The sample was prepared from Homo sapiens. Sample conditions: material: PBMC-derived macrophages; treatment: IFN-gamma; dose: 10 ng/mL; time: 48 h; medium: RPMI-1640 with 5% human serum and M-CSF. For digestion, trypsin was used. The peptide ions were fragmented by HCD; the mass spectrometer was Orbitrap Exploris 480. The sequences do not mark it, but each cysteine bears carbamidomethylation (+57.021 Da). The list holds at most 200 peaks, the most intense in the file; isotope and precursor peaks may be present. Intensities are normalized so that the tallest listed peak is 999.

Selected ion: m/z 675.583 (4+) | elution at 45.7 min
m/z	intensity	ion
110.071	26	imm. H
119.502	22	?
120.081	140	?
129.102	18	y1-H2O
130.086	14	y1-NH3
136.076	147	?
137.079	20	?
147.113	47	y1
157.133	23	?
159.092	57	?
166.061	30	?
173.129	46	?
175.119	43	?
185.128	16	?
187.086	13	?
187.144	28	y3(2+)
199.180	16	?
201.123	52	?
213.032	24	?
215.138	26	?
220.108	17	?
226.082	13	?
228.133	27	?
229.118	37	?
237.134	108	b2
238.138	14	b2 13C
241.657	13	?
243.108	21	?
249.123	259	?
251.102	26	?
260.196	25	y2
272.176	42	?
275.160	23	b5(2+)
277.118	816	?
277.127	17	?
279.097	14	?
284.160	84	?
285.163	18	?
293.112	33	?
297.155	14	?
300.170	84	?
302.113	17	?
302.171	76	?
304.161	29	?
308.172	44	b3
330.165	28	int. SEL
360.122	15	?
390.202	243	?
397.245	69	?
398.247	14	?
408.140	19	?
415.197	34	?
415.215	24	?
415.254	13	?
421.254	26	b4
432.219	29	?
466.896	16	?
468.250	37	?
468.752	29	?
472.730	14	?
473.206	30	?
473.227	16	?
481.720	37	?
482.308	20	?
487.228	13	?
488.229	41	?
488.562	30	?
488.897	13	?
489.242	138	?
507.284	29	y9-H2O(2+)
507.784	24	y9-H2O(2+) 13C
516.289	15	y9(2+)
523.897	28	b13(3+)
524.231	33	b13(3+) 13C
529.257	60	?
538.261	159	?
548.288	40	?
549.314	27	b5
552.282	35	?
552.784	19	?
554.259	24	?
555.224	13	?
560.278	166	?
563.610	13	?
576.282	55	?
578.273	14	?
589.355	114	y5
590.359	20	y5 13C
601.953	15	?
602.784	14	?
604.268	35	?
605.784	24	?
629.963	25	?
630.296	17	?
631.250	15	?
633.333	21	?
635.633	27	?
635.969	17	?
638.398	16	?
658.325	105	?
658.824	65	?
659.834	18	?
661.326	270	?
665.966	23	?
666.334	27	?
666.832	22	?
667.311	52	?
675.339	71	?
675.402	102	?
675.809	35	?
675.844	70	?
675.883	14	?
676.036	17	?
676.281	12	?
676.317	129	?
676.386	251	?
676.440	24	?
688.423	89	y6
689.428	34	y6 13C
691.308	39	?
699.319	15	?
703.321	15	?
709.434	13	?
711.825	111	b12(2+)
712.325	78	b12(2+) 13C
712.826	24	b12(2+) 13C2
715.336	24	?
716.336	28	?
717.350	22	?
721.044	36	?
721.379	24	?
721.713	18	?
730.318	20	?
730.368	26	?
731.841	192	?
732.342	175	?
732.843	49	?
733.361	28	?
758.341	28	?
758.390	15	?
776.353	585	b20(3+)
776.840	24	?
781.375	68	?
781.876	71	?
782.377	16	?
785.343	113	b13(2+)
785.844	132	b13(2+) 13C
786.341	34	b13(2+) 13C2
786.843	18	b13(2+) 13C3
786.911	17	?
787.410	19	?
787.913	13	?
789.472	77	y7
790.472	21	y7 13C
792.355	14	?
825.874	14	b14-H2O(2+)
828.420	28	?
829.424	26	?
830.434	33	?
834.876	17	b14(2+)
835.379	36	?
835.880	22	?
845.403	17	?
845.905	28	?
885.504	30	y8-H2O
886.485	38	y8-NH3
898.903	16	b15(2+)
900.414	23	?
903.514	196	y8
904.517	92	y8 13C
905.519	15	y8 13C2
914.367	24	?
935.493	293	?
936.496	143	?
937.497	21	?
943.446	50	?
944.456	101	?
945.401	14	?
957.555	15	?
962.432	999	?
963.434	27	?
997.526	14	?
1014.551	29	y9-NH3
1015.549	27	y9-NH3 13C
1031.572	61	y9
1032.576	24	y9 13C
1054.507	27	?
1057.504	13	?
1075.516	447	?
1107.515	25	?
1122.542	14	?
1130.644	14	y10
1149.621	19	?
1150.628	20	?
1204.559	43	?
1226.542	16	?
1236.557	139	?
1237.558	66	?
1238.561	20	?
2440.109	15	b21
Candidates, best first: {"VHAIQCDVRDP[Oxidation]DM[Oxidation]VQNTVSELIK": "50%"}
Observed mass: 2698.303 Da